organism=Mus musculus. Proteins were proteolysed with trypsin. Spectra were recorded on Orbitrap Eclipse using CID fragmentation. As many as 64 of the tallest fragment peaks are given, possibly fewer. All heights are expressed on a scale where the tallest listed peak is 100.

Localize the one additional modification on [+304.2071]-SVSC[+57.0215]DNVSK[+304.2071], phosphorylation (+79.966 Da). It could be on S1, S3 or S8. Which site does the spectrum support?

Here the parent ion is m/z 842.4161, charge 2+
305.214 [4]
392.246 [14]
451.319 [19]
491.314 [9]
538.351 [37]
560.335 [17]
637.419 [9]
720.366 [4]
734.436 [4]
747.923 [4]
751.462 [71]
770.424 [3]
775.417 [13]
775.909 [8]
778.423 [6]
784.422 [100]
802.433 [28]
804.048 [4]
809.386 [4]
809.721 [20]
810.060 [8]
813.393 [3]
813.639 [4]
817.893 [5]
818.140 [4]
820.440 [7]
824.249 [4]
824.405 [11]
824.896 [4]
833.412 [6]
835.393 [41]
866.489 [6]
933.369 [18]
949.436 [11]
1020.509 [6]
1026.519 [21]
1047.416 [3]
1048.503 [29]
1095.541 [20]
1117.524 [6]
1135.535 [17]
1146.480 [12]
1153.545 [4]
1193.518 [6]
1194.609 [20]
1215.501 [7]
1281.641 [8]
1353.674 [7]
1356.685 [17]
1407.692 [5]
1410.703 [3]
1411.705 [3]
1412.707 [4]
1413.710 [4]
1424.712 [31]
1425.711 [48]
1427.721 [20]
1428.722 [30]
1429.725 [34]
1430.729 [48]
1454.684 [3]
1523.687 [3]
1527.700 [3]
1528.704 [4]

b1 at 392.246, b2 at 491.314 and y7 at 1193.518: consistent with S3, not with S1. Checked against y2 at 538.351, y4 at 751.462 and y6 at 1026.519: S3 fits, no fit for S8. Site assignment: S3 ([+304.2071]-SVS[+79.9663]C[+57.0215]DNVSK[+304.2071]).

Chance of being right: 99%
Peak labels: 451.319 = y1, 538.351 = y2, 637.419 = y3, 751.462 = y4, 866.489 = y5, 1026.519 = y6, 1193.518 = y7, 392.246 = b1, 491.314 = b2, 933.369 = b5, 1047.416 = b6, 1146.480 = b7, 734.436 = y4-NH3, 1095.541 = y7-H3PO4, 1194.609 = y8-H3PO4, 560.335 = b3-H3PO4, 720.366 = b4-H3PO4, 835.393 = b5-H3PO4, 949.436 = b6-H3PO4, 1048.503 = b7-H3PO4, 1135.535 = b8-H3PO4, 1215.501 = b8-H2O, 833.412 = prec-H2O^2, 305.214 = cleaved tag